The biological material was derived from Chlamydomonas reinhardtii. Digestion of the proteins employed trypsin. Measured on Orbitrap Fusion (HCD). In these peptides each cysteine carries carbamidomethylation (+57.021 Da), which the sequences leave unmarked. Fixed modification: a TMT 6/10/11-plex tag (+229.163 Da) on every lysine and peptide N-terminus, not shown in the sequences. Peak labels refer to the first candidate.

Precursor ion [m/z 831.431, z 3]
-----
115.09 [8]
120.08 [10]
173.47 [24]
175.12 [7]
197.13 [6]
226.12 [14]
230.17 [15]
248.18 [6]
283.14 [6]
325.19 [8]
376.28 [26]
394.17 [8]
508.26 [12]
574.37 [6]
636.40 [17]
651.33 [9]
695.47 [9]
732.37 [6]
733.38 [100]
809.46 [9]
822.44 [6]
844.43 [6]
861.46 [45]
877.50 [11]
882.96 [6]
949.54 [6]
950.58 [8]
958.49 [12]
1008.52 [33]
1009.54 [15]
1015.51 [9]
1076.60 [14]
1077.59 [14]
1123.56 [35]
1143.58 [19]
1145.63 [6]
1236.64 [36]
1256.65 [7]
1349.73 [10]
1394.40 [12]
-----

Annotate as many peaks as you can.
733.38 b5
861.46 y7
1236.64 y10
1123.56 y9
1008.52 y8
1143.58 b9
230.17 cleaved tag
226.12 internal PQ
958.49 b7
1349.73 y11
120.08 imm F
1015.51 b8
651.33 y5
175.12 y1
1256.65 b10
283.14 internal PQG
844.43 y7-NH3

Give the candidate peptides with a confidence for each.
GLMSDPQGQIIDFPIQSNFR
ID confidence: firm, 99%
Lower-ranked matches: none close

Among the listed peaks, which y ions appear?
y1, y5, y7, y8, y9, y10 and y11.

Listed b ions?
b5, b7, b8, b9 and b10.